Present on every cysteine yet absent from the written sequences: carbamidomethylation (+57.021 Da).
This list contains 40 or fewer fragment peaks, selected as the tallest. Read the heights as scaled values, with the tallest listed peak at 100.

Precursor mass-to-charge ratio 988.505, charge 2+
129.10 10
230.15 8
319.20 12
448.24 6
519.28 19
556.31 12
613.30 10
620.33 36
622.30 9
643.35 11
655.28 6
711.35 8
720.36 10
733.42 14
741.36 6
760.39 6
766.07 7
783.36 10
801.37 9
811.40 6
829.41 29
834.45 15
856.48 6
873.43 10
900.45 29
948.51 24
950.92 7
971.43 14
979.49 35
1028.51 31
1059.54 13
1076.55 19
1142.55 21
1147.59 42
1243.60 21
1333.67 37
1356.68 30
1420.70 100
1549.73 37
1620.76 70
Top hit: KVQAESGEAQNTLTAETKA
Chance of being right: 0.99
Alternative assignments: none
Molecular formula: C81H138N24O33
Explained intensity: 88%
Bonds covered: 13 of 18
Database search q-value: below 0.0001
Source protein: Small ribosomal subunit protein eS1 (BN1205_022930, B9PGG2)
Location: 241-259
Species: Toxoplasma gondii
Observed mass: 1974.995 Da
Fragment assignments:
319.20 → y3
448.24 → y4
519.28 → y5
620.33 → y6
733.42 → y7
834.45 → y8
948.51 → y9
1076.55 → y10
1147.59 → y11
1333.67 → y13
1420.70 → y14
1549.73 → y15
1620.76 → y16
556.31 → b5
643.35 → b6
829.41 → b8
900.45 → b9
1028.51 → b10
1142.55 → b11
1243.60 → b12
622.30 → b12++
1356.68 → b13
1059.54 → y10-NH3
811.40 → b8-H2O
613.30 → b12-H2O++
720.36 → b14-H2O++
979.49 → precursor-H2O++
230.15 → int(TK)

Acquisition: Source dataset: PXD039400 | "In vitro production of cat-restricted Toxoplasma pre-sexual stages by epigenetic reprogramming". Species listed for the study: Homo sapiens and Toxoplasma gondii RH. Sample details: strain: RH AP2XII-1 mAID / AP2XI-2 mAID; material: infected human foreskin fibroblast cells; genotype: AP2XII-1 and AP2XI-2 conditional double knockdown (auxin-inducible degron); treatment: indole-3-acetic acid (AP2 depletion); time: 48 h; medium: DMEM with 10% fetal bovine serum. Protease used: trypsin. The instrument used was Q Exactive HF.